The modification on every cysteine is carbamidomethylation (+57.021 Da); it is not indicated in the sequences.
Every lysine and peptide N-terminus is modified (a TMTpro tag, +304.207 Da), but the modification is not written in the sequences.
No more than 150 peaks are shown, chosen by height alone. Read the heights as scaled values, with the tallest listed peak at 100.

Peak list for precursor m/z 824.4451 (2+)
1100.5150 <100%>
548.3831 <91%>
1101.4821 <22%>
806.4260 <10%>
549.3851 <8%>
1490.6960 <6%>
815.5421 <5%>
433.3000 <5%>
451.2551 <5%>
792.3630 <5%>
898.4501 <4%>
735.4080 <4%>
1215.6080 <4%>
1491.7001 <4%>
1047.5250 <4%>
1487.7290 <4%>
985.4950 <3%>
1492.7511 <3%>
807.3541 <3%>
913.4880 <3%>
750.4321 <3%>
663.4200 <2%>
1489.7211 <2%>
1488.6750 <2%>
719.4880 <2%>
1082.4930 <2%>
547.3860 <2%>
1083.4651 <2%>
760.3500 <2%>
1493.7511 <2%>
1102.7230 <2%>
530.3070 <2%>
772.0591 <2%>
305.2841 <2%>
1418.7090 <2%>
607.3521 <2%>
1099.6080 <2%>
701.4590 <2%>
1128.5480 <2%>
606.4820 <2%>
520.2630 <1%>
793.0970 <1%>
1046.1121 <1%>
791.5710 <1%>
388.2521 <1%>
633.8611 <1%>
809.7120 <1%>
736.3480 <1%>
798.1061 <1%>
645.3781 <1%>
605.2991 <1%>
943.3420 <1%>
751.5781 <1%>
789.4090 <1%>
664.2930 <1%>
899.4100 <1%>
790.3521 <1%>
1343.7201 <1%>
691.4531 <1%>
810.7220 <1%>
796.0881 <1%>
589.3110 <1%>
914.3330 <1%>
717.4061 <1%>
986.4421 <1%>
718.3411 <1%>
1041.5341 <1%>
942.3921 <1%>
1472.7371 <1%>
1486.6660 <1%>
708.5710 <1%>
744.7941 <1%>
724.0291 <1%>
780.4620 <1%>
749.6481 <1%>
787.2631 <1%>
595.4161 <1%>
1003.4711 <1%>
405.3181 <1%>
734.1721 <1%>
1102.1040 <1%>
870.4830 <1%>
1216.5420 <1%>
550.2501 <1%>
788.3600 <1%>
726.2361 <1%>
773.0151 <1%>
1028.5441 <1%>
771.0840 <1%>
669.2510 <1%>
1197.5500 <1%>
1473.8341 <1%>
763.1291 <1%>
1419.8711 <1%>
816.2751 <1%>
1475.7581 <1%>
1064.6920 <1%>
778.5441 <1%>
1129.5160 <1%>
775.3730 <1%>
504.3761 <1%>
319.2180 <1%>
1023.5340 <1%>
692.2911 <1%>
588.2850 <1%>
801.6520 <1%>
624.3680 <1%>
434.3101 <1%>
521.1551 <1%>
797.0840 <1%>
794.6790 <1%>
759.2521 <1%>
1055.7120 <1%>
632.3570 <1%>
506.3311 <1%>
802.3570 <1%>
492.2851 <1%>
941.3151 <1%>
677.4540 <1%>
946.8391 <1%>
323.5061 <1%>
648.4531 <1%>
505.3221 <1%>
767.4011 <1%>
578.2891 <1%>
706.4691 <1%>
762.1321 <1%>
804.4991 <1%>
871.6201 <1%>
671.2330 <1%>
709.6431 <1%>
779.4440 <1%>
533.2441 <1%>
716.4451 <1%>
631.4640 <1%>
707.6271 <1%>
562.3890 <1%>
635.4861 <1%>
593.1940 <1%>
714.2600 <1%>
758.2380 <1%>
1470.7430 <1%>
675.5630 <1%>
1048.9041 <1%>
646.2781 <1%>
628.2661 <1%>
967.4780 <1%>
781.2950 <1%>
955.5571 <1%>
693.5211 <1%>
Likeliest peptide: QSSQYSDPK
Estimated confidence: near certain
Other candidates: -
PTMs: only the fixed ones | Chemical formula: C59[13C]14H116N14[15N]4O24 | Precursor mass error: -0.3 ppm | Backbone bonds with an ion: 8 of 8 | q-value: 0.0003 | Precursor neutral mass: 1646.876 Da | Residues the ladder does not order: none
Ion assignments:
434.3101,y1-NH3
548.3831,y2
549.3851,y2 M+1
589.3110,b3-H2O
607.3521,b3
645.3781,y3-H2O
663.4200,y3
717.4061,b4-H2O
718.3411,b4-NH3
735.4080,b4
750.4321,y4
898.4501,b5
913.4880,y5
967.4780,b6-H2O
985.4950,b6
1023.5340,y6-H2O
1041.5341,y6
1082.4930,b7-H2O
1083.4651,b7-NH3
1100.5150,b7
1128.5480,y7
1197.5500,b8
1215.6080,y8

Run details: The sample derives from Homo sapiens. Conditions of this sample: strain: HEK293; material: streptavidin pulldown of cell lysate; extract: biotinylated proteins (BASU proximity labelling, streptavidin enrichment); mixed conditions: ZIKV sfRNA-BoxB or control RNA motif, Zika virus or mock infection. Proteins were cut into peptides with trypsin. Which instrument and fragmentation? Q Exactive HF and CID.